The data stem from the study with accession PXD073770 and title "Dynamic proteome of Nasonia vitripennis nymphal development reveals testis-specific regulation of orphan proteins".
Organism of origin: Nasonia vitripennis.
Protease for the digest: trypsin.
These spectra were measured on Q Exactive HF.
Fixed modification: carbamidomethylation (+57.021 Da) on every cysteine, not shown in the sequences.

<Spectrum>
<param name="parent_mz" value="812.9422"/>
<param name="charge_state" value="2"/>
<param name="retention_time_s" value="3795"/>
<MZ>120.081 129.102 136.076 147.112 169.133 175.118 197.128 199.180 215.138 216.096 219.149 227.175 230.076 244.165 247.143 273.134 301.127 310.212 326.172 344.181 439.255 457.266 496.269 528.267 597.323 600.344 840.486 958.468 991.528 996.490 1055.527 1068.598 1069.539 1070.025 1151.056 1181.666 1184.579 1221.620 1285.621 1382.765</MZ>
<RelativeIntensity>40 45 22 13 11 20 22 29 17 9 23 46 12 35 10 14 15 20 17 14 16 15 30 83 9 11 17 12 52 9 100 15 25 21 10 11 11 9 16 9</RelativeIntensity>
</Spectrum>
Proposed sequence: ILLTEPPM(ox)NPITNR
P(correct): 99%
Runners-up: none
PTMs: oxidation on M8; Chemical formula: C71H121N19O22S; Backbone bonds with an ion: 7 of 13; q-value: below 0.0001; Neutral mass: 1623.870 Da
Fragment matches: 175.118 = y1 +R | 600.344 = y5 | 958.468 = y8 +PM(ox)N | 1055.527 = y9 +P | 528.267 = y9++ | 1184.579 = y10 +E | 1285.621 = y11 +T | 227.175 = b2 +IL | 991.528 = y9-CH4SO | 496.269 = y9-CH4SO++ | 1221.620 = y11-CH4SO | 199.180 = a2 | 326.172 = internal LTE-H2O | 344.181 = internal LTE | 457.266 = internal LLTE